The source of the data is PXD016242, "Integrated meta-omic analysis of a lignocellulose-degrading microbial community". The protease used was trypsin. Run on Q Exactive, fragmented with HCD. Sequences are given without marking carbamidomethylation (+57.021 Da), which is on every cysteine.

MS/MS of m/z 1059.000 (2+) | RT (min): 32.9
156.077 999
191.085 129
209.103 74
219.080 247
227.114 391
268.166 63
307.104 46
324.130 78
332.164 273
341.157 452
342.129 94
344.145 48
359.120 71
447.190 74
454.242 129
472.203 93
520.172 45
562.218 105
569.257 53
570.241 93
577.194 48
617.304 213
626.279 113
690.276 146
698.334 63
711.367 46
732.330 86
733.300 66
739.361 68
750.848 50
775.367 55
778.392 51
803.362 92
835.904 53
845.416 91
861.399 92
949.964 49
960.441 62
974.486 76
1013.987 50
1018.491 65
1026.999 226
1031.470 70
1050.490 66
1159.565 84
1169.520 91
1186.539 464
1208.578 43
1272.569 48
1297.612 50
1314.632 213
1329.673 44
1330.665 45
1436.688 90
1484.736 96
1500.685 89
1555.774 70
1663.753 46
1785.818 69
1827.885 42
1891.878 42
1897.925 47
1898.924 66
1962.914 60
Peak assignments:
y1+ 156.077
y2+ 227.114
y3+ 341.157
y4+ 454.242
y5+ 617.304
y6+ 732.330
y7+ 845.416
y8+ 960.441
y10+ 1186.539
y11+ 1314.632
y13+ 1484.736
y14+ 1555.774
y14++ 778.392
y15++ 835.904
y16+ 1785.818
y17+ 1898.924
y17++ 949.964
b2+ 219.080
b3+ 332.164
b4+ 447.190
b5+ 562.218
b7+ 690.276
b8+ 803.362
b12+ 1272.569
b14+ 1500.685
b14++ 750.848
b15+ 1663.753
y2-H2O+ 209.103
y3-NH3+ 324.130
y10-NH3+ 1169.520
y11-NH3+ 1297.612
b3-CH4SO+ 268.166
b6-CH4SO+ 569.257
b7-CH4SO+ 626.279
b8-CH4SO+ 739.361
b12-CH4SO+ 1208.578
b14-CH4SO+ 1436.688
b18-CH4SO+ 1897.925
a2+ 191.085
a8+ 775.367
precursor-CH4SO++ 1026.999
precursor-NH3++ 1050.490
int(PED) 342.129
int(IDD) 344.145
int(DDAG) 359.120
int(PEDID) 570.241
int(PEDIDY) 733.300
Best candidate: M(ox)AIDDAGIKPEDIDYINAH (prob. 0.99)
Mods: oxidation on M1; Elemental formula: C91H141N23O33S; Matched intensity: 86%; Backbone bonds with an ion: 16 of 18; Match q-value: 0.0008; Source protein: 3-oxoacyl-[acyl-carrier-protein] synthase 2 (Cthe_0932, A3DDY7); Organism: Acetivibrio thermocellus; Neutral mass: 2115.985 Da; Peptide ends: one end was not made by the enzyme